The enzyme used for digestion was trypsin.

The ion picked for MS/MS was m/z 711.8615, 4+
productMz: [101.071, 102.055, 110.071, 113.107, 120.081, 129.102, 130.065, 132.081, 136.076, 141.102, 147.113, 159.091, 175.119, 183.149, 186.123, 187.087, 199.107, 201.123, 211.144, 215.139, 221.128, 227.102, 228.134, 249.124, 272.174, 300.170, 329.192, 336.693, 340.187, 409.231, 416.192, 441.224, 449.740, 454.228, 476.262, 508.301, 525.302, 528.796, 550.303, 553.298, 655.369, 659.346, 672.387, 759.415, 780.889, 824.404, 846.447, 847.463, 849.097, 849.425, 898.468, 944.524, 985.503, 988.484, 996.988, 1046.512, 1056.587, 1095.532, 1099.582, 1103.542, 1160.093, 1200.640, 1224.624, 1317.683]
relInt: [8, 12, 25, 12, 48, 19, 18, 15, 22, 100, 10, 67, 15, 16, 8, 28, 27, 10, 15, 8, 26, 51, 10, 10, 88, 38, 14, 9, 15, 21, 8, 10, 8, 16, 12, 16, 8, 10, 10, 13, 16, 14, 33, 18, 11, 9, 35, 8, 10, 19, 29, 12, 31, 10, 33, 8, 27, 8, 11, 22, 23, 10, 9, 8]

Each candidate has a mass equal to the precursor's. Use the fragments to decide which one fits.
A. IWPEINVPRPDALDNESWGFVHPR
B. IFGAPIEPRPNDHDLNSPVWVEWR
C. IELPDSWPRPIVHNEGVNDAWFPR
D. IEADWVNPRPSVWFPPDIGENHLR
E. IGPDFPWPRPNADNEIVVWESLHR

(A)
Matched b and y fragment ions: 18 for A, 1 for B, 3 for C, 2 for D and 1 for E.

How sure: 99%
Ion assignments: 175.119: y1+ | 272.174: y2+ | 409.231: y3+ | 508.301: y4+ | 655.369: y5+ | 898.468: y7+ | 449.740: y7++ | 985.503: y8+ | 996.988: y17++ | 1046.512: y18++ | 1103.542: y19++ | 1160.093: y20++ | 1224.624: y21++ | 849.097: y22+++ | 300.170: b2+ | 1317.683: b11+ | 659.346: b11++ | 1095.532: b19++ | 441.224: y7-NH3++ | 988.484: y17-NH3++ | 199.107: internal PE-CO | 227.102: internal PE | 228.134: internal IN | 340.187: internal PEI | 454.228: internal PEIN | 553.298: internal PEINV | 102.055: imm. E | 110.071: imm. H | 120.081: imm. F | 159.091: imm. W | 849.425: y22+++ 13C